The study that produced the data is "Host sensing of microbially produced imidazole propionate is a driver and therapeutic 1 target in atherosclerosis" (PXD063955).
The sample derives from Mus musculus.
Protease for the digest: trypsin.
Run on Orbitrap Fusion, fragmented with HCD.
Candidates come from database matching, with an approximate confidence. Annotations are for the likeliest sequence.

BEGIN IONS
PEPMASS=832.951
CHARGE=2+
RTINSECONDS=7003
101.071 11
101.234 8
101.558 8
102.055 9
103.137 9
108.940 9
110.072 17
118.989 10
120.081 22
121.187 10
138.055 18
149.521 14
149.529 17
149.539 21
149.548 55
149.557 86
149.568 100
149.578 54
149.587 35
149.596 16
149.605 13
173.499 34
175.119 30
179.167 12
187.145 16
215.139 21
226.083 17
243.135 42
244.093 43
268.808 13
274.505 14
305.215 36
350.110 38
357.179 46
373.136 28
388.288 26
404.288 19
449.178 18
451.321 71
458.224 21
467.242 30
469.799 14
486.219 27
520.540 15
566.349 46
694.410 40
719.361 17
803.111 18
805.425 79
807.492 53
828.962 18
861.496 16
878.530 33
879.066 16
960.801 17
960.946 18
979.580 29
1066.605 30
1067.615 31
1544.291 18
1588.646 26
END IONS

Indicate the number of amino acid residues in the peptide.
Residue count: 12.

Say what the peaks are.
451.321 y1+
807.492 y4+
566.349 y2+
357.179 b3+
243.135 b2+
694.410 y3+
305.215 intact tag
878.530 y5+
1067.615 y7+ 13C
1066.605 y7+
979.580 y6+
373.136 ENE internal
486.219 b4+
458.224 a4+
215.139 a2+
861.496 y5-NH3+
101.071 immonium Q
102.055 immonium E

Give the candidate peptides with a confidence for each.
LENELSTALQDK[+304.2071]
How sure: confident
Lower-ranked matches: n/a

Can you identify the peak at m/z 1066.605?
m/z 1066.605 corresponds to y7+, i.e. the last 7 residues (STALQDK), charge 1+.